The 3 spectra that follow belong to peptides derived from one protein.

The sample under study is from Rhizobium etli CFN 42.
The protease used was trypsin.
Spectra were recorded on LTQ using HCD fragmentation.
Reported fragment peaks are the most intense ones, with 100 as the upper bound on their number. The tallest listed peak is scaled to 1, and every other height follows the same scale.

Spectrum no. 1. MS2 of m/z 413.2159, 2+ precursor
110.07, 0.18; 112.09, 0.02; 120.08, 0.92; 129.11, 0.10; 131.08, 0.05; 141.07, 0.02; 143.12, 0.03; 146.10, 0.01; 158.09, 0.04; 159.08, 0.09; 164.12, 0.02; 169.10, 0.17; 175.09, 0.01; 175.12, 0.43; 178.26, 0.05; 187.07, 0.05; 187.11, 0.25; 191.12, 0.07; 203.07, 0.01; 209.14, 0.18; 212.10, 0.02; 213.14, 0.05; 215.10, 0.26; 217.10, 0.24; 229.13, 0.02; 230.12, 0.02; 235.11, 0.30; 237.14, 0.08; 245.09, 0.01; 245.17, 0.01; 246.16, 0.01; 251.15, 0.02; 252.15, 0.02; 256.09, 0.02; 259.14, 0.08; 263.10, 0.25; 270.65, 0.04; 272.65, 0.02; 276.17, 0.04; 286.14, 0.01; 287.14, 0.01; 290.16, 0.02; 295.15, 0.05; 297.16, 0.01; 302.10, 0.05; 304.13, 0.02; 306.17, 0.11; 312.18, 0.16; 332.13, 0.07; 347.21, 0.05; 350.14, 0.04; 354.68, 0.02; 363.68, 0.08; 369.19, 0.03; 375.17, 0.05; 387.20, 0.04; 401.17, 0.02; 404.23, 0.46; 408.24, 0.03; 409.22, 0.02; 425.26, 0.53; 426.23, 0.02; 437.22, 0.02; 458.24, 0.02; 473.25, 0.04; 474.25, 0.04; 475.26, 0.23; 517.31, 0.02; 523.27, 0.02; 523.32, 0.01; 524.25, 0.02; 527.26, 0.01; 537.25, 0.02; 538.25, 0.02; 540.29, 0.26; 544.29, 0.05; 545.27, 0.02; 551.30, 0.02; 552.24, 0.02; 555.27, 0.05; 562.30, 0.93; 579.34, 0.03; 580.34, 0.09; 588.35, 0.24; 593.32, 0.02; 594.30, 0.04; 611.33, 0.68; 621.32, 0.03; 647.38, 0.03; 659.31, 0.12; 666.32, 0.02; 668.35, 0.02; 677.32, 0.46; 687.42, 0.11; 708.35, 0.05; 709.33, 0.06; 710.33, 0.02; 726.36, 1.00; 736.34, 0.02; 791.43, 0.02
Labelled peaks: {"y6": 726.36, "y5": 611.33, "y3": 425.26, "y1": 175.12, "b2": 215.10, "y4": 540.29, "a2": 187.11, "H immonium": 110.07, "y2": 312.18, "y5^2": 306.17, "y6^2": 363.68, "y6-17": 709.33, "y6-18": 708.35, "y2-17": 295.15, "internal-DAD": 302.10, "y1-17": 158.09, "y4^2": 270.65, "y5-17": 594.30, "y3-17": 408.24, "R-17 immonium": 112.09, "b4": 401.17, "y6-18^2": 354.68, "y5-18": 593.32, "y4-17": 523.27, "internal-ADLH": 437.22, "y5-18^2": 297.16, "b3": 286.14}
Candidates: {"VDADLHR": 0.99}
Probable co-eluting peptide: FDSAGATR/2 at m/z 412.70, with b2 263.10, y2 276.17, y3 347.21, b3 350.14, y4 404.23, y5 475.26, y6 562.30, y7 677.32

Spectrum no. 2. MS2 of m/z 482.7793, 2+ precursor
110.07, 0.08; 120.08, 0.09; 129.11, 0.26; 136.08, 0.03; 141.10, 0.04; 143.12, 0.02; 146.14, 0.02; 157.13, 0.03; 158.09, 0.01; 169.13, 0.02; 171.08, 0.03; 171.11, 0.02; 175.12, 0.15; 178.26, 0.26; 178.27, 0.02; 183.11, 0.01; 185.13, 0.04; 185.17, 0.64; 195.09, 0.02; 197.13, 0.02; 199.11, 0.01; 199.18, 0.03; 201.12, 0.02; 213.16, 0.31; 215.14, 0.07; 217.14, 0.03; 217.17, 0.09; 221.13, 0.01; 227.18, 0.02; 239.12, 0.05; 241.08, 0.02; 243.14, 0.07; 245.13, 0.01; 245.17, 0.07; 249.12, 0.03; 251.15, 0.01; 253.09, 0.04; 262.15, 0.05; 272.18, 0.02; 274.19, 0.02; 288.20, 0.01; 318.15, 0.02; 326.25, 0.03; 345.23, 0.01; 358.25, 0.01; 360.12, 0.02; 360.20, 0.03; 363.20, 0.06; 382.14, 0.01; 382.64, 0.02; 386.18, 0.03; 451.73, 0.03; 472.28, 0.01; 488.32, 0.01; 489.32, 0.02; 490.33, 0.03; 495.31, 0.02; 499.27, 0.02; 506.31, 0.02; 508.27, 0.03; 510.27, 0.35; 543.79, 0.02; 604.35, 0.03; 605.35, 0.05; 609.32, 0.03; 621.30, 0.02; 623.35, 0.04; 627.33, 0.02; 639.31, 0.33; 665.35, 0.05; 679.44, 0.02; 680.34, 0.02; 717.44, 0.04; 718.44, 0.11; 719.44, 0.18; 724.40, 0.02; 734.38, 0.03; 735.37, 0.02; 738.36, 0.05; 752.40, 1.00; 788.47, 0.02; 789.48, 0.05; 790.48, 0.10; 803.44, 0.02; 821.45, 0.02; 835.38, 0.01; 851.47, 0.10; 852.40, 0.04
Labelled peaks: {"y6": 752.40, "a2": 185.17, "y4": 510.27, "y5": 639.31, "b2": 213.16, "y1": 175.12, "y7": 851.47, "F immonium": 120.08, "internal-LE": 243.14, "internal-LE-28": 215.14, "y3": 363.20, "y2": 262.15, "y6-18": 734.38, "b3": 326.25, "internal-FT": 249.12, "y5-18": 621.30, "y6-17": 735.37, "internal-FT-28": 221.13, "y2-17": 245.13, "y1-17": 158.09}
Candidates: {"LVLEFTSR": 0.99}

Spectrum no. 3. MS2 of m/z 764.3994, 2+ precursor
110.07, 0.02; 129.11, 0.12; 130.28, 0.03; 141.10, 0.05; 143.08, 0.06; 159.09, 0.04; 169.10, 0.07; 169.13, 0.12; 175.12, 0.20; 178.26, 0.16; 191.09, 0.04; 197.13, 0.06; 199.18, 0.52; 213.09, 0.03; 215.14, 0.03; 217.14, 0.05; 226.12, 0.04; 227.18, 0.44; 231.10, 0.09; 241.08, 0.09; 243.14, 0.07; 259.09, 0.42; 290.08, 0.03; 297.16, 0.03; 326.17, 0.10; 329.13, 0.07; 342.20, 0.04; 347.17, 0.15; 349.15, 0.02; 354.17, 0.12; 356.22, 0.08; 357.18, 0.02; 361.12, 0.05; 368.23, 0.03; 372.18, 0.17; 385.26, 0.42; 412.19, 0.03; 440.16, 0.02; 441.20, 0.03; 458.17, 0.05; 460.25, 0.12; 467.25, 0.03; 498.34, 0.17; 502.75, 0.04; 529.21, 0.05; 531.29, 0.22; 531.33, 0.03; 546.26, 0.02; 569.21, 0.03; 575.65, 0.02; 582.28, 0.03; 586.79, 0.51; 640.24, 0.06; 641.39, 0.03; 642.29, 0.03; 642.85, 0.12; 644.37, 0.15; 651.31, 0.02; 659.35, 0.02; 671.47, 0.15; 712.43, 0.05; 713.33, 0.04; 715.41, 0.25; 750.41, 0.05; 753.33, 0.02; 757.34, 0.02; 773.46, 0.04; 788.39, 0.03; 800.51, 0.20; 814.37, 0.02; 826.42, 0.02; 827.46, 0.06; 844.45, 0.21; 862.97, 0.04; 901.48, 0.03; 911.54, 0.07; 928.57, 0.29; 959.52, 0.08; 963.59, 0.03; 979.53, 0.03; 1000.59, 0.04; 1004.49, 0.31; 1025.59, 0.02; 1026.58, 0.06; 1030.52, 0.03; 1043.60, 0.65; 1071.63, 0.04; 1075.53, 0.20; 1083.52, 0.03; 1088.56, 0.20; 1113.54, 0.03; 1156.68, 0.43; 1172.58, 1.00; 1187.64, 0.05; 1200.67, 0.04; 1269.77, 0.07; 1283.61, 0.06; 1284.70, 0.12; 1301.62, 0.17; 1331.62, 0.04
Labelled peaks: {"y11": 1172.58, "a2": 199.18, "y11^2": 586.79, "b2": 227.18, "y9": 1004.49, "y7": 715.41, "y5": 531.29, "y8": 844.45, "y10": 1075.53, "y1": 175.12, "y12": 1301.62, "y6": 644.37, "y3": 347.17, "y4": 460.25, "b3": 356.22, "internal-PAC(cam)": 329.13, "internal-PA": 169.10, "internal-LE": 243.14, "y12-18": 1283.61, "internal-PA-28": 141.10, "internal-EPAC(cam)": 458.17, "internal-AC(cam)E": 361.12, "internal-PAC(cam)EA": 529.21, "y9^2": 502.75, "internal-LE-28": 215.14, "internal-PAC(cam)EAL": 642.29, "internal-C(cam)E": 290.08, "y12^2": 651.31, "internal-ALGD": 357.18}
Candidates: {"LLEPAC(cam)EALALGDR": 0.99}

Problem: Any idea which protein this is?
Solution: D-mannonate oxidoreductase protein (uxuB, Q2KE21).

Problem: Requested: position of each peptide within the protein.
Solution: LVLEFTSR (198-205), VDADLHR (206-212), LLEPACEALALGDR (382-395).

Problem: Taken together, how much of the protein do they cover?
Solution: 29 of 485 residues; coverage 6%.